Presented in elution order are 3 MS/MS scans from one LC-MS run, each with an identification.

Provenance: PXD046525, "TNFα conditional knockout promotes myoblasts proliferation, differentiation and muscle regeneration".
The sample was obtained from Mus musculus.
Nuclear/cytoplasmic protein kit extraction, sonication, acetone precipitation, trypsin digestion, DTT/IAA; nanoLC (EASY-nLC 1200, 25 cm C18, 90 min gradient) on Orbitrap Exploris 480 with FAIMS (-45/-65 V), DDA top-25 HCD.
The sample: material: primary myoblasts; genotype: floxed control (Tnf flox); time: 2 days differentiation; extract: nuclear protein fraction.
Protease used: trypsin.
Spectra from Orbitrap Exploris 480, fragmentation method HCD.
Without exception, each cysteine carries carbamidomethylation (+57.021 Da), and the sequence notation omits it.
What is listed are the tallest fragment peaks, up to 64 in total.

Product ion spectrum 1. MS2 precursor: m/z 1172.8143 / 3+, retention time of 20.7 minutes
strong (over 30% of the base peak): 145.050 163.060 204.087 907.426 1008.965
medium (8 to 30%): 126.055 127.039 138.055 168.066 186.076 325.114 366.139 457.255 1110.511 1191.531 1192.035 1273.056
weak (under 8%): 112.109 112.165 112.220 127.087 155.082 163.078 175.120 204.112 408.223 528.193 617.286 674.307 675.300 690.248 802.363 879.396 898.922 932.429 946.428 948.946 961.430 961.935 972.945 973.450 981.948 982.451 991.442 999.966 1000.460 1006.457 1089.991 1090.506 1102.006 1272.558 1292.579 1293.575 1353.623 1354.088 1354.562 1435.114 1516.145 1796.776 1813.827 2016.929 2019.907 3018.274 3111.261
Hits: {"GPPGVN(HexNAc2Hex8)GTQGFQGCPGQR": "probable"}
Peak identities: 127.087 a2 | 138.055 oxonium HexNAc fragment | 155.082 b2 | 168.066 oxonium HexNAc-2H2O | 175.120 y1 | 186.076 oxonium HexNAc-H2O | 204.087 oxonium HexNAc | 366.139 oxonium HexHexNAc | 408.223 b5 | 457.255 y4 | 528.193 oxonium Hex2HexNAc | 617.286 y5 | 674.307 y6 | 802.363 y7 | 907.426 Y0^2 | 1006.457 y9 | 1008.965 Y1^2 | 1110.511 Y2^2 | 1191.531 Y3^2 | 1192.035 Y3^2 iso1 | 1272.558 Y4^2 | 1273.056 Y4^2 iso1 | 1292.579 y12 | 1293.575 y12 iso1 | 1813.827 Y0 | 2016.929 Y1

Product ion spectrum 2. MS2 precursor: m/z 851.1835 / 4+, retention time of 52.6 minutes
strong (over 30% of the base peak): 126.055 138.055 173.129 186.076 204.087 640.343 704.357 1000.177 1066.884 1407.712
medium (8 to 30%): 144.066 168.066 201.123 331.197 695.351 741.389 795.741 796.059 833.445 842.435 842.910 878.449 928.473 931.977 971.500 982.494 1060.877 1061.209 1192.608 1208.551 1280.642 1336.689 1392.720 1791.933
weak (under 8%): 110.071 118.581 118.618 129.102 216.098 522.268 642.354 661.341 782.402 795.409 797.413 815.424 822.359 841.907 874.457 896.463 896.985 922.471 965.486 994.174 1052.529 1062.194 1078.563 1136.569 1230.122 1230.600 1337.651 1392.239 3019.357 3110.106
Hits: {"SLSQGTQLPSHVTPTTGVPTMSLHTPPSPSR with O-linked sugar of composition HexNAc1 (+203.079 Da) (unlocalised)": "probable"}
Peak identities: 110.071 imm H | 138.055 oxonium HexNAc fragment | 144.066 oxonium HexNAc fragment | 168.066 oxonium HexNAc-2H2O | 173.129 a2 | 186.076 oxonium HexNAc-H2O | 201.123 b2 | 204.087 oxonium HexNAc | 216.098 int SQ | 522.268 int PSHVT | 640.343 y6 | 695.351 y13-18^2 | 704.357 y13^2 | 741.389 y7 | 782.402 y15^2 | 795.409 y23^3 | 795.741 y23^3 iso1 | 797.413 b8-18 | 815.424 b8 | 878.449 y8 | 896.463 b18^2 | 928.473 y27^3 | 931.977 y18^2 | 982.494 y19^2 | 1000.177 y29^3 | 1052.529 b21-17^2 | 1066.884 Y0^3 | 1078.563 y10 | 1136.569 b11 | 1192.608 y23^2 | 1336.689 b13 | 1407.712 y13 | 1791.933 b18

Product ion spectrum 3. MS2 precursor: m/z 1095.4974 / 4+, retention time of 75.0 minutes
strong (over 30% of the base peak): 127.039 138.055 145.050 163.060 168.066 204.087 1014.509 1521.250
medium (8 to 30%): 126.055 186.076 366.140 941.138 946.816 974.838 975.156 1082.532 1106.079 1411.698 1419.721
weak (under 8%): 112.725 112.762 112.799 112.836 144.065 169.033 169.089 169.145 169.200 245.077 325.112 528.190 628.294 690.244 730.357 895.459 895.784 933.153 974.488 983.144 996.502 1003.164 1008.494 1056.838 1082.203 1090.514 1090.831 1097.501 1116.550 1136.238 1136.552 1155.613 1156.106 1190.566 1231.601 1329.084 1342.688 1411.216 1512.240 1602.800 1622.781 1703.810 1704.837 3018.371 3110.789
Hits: {"DEIGN(HexNAc2Hex7)VSTSHLLILDDSVEMEIRPR": "probable"}
Peak identities: 138.055 oxonium HexNAc fragment | 144.065 oxonium HexNAc fragment | 168.066 oxonium HexNAc-2H2O | 186.076 oxonium HexNAc-H2O | 204.087 oxonium HexNAc | 245.077 b2 | 366.140 oxonium HexHexNAc | 528.190 oxonium Hex2HexNAc | 628.294 b6 | 730.357 y12^2 | 946.816 Y0^3 | 1014.509 Y1^3 | 1082.203 Y2^3 | 1082.532 Y2^3 iso1 | 1106.079 y19^2 | 1136.238 Y3^3 | 1155.613 y20^2 | 1156.106 y20^2 iso1 | 1231.601 y10 | 1419.721 Y0^2 | 1521.250 Y1^2 | 1622.781 Y2^2 | 1703.810 Y3^2 | 1704.837 b16-18